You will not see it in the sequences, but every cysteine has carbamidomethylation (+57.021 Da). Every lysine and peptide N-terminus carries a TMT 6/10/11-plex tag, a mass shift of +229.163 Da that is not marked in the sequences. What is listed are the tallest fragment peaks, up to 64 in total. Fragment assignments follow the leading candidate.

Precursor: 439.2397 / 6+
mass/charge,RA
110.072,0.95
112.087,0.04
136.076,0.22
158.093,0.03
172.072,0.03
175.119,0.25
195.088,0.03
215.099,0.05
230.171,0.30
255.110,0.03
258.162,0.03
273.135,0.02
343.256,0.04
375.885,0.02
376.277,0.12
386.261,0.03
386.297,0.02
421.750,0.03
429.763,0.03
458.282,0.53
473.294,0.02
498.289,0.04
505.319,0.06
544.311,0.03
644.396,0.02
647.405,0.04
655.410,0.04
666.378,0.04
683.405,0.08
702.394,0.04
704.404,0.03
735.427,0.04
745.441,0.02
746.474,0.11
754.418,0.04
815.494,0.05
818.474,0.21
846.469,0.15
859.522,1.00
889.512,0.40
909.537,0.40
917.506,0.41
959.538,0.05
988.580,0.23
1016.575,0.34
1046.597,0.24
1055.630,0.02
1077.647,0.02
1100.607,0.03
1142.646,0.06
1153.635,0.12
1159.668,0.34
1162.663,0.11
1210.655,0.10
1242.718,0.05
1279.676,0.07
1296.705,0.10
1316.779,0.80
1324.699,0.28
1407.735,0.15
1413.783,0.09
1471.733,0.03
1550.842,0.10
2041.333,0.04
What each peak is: y1 (175.119), y3 (647.405), y4 (746.474), y5 (909.537), y6 (1046.597), b2^2 (258.162), b4 (683.405), b5 (846.469), b6 (917.506), b7 (1016.575), b8 (1153.635), b9 (1210.655), b10 (1324.699), b11 (1471.733), y1-NH3 (158.093), y7-NH3 (1142.646), y8-CH4SO (1242.718), y10-CH4SO (1413.783), y11-CH4SO (1550.842), b2-NH3 (498.289), b4-NH3 (666.378), b11-CH4SO (1407.735), a4 (655.410), a5 (818.474), a6 (889.512), a7 (988.580), a10 (1296.705), internal GN (172.072), internal HG (195.088), internal KD (473.294), internal YVKD (735.427), immonium H (110.072), immonium R-NH3 (112.087), immonium Y (136.076), intact tag (230.171)
Match: ERPAYAVHGNM[Oxidation]LHYVKDR (prob. 99%)
Formula: C111[13C]8H186N32[15N]2O31S
Calculated monoisotopic mass: 2629.3953 Da
Error: -0.3 ppm
Intensity explained: 61%
Cleavages seen: 14 of 17
Source protein: Coatomer subunit alpha (COPA, P53621)
Residues: 322-339
Neutral mass: 2629.395 Da

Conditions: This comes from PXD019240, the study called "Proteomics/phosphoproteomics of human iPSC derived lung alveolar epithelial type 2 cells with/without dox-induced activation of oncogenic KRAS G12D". The sample was prepared from Homo sapiens. Cleaved with trypsin. Note that the instrument was Q Exactive HF-X. Multiply charged fragments may be listed at their singly charged m/z, since the data were charge-deconvoluted.